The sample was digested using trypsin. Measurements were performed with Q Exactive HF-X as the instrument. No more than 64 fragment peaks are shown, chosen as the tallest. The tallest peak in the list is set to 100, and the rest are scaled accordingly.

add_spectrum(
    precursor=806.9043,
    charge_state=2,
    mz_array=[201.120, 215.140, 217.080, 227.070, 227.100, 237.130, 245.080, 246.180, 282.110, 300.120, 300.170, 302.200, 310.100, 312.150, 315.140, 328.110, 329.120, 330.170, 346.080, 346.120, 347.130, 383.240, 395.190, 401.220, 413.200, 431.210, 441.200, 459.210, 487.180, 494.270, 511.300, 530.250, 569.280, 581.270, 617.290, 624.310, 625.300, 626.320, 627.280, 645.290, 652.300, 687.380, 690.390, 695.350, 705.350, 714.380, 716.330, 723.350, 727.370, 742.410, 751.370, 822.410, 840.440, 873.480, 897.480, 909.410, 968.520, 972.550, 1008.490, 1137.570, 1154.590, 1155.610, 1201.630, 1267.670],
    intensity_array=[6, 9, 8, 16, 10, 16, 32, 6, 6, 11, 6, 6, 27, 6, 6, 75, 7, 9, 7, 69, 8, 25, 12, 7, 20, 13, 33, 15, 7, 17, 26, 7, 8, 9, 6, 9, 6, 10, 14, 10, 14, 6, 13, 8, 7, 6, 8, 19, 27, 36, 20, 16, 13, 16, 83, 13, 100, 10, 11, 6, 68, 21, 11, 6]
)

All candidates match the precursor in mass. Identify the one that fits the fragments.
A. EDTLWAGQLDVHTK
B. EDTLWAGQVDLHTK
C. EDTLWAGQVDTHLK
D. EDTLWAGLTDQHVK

The answer is EDTLWAGLTDQHVK, option D.

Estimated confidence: 0.99
Ion assignments: 215.140 -> int(TL); 217.080 -> a2; 227.070 -> b2-H2O; 245.080 -> b2; 246.180 -> y2; 300.170 -> int(LW); 328.110 -> b3-H2O; 346.120 -> b3; 383.240 -> y3; 401.220 -> int(TLW); 441.200 -> b4-H2O; 459.210 -> b4; 494.270 -> y4-NH3; 511.300 -> y4; 569.280 -> y10-NH3++; 617.290 -> a5; 626.320 -> y5; 627.280 -> b5-H2O; 645.290 -> b5; 716.330 -> b6; 727.370 -> y6; 897.480 -> y8; 968.520 -> y9; 1137.570 -> y10-NH3; 1154.590 -> y10; 1267.670 -> y11